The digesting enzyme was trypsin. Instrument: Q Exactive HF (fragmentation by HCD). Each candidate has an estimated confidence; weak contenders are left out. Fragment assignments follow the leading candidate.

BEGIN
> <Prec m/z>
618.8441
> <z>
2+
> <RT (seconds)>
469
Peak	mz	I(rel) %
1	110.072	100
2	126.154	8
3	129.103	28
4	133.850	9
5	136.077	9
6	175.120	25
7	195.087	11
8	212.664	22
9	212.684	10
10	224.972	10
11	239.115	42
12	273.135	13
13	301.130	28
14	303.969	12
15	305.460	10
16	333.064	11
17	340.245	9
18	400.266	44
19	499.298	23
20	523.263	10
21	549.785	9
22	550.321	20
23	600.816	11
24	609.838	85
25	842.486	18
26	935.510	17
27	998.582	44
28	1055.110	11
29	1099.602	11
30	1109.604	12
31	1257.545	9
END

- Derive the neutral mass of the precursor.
  Applying (m/z − 1.00728) × 2 yields 1235.674 Da.

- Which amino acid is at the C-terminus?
  R, arginine.

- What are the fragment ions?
  110.072 (imm H) | 175.120 (y1) | 239.115 (b2) | 499.298 (y4) | 523.263 (b5) | 550.321 (y10^2) | 609.838 (p-H2O^2) | 842.486 (y7) | 998.582 (y9)

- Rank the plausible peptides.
  HTGVQSKPINR
Confidence: high

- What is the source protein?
  ATP-binding cassette sub-family C member 9 (Abcc9, P70170), residues 632 to 642.

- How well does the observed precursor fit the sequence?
  Against the calculated m/z of 618.8440, the error is +0.1 ppm.

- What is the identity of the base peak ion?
  The annotation at m/z 110.072 is imm H, which stands for the immonium ion of histidine.

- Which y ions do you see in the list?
  y1, y4, y7, y9 and y10.